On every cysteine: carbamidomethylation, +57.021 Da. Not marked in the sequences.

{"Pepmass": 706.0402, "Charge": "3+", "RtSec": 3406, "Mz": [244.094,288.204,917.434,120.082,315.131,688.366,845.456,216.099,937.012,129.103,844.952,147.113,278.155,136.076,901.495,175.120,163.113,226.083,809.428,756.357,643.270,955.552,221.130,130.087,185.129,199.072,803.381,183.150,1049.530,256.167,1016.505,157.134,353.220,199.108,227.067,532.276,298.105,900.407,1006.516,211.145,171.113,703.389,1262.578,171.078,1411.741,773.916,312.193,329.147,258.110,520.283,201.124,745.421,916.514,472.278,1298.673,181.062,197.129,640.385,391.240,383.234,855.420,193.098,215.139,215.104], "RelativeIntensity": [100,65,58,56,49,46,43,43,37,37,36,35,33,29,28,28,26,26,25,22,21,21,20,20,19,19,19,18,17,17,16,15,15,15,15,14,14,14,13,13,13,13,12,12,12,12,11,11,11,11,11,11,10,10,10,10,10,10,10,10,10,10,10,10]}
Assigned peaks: 147.11 y1, 278.16 y2, 391.24 y3, 520.28 y4, 1049.53 y9, 773.92 y13^2, 809.43 y14^2, 844.95 y15^2, 901.50 y16^2, 937.01 y17^2, 244.09 b2, 315.13 b3, 129.10 y1-H2O, 130.09 y1-NH3, 226.08 b2-H2O, 227.07 b2-NH3, 298.11 b3-NH3, 216.10 a2, 256.17 internal ALA, 845.46 y15^2 isotope
Assignment: NEALAALLRDGETLEELMK 0.99
Mass error: +5.0 ppm
Backbone bonds with an ion: 10 of 18
Protein: Plastin-3 (PLS3, P13797)
Protein positions: 248-266
Species: Homo sapiens
Observed mass: 2115.099 Da
Further peaks fit a co-eluting peptide: DQQEAALVDMVNDGVEDLR, charge 3, m/z 706.34; its peaks: 175.12 y1, 288.20 y2, 532.28 y4, 643.27 b6, 688.37 y6, 756.36 b7, 855.42 b8, 917.43 y8, 1016.51 y9, 1262.58 y11

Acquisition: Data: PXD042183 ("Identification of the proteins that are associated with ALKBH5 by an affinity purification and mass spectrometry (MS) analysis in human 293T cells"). The sample is from Homo sapiens. Affinity purification-mass spectrometry to identify proteins interacting with the m6A demethylase ALKBH5. HA-tagged ALKBH5 was expressed in human 293T cells, and nuclear extracts were purified with anti-HA antibody. Sample details: strain: HEK293T; material: nuclear extract; genotype: overexpression of HA-tagged ALKBH5; treatment: anti-HA affinity purification (bait HA-ALKBH5); medium: DMEM with 10% fetal bovine serum; extract: anti-HA immunoprecipitate, in-gel. Enzyme: trypsin. Fragmentation was carried out by HCD, with Q Exactive as the instrument.